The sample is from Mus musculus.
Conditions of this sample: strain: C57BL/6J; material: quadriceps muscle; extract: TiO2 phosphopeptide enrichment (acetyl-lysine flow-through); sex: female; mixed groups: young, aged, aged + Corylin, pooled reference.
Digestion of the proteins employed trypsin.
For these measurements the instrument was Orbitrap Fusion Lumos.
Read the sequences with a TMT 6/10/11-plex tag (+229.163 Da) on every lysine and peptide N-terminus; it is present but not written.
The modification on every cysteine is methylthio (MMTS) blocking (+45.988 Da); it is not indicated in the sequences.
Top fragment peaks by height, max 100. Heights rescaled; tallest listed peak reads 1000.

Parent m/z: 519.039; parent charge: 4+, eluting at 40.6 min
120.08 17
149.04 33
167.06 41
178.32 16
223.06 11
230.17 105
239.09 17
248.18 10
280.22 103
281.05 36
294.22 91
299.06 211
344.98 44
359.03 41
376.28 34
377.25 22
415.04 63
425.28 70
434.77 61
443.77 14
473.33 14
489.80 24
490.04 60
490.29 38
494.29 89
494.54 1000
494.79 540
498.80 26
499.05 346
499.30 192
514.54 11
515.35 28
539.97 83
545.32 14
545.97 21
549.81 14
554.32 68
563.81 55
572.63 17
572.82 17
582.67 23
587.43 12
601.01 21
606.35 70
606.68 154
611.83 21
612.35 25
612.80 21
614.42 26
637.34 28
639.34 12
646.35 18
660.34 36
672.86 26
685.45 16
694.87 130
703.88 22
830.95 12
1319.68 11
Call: KPS(ph)DEEFAVRK
Est. probability: 99%
Elemental formula: C81[13C]12H153N19[15N]3O28P
Theoretical neutral mass: 2072.1276 Da
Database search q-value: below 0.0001
Protein's organism: Mus musculus
Observed mass: 2072.127 Da
Residues whose order the peaks leave open: P2-S3, F7-R10
Assigned peaks: 376.28 y_1 +K, 425.28 y_5 2+, 489.80 y_6 2+ +E, 554.32 y_7 2+ +E, 611.83 y_8 2+ +D, 587.43 b_1 +K, 294.22 b_1 2+, 612.80 b_6 2+, 515.35 y_2-NH3, 614.42 y_3-NH3, 685.45 y_4-NH3, 545.32 y_7-H2O 2+, 646.35 y_9-H3PO4 2+, 694.87 y_10-H3PO4 2+, 377.25 b_3-H3PO4 2+, 434.77 b_4-H3PO4 2+, 563.81 b_6-H3PO4 2+, 637.34 b_7-H3PO4 2+, 672.86 b_8-H3PO4 2+, 494.54 precursor-H3PO4 4+, 514.54 precursor-H2O 4+, 120.08 imm(F), 230.17 tag ion, 494.79 precursor-H3PO4 4+ isotope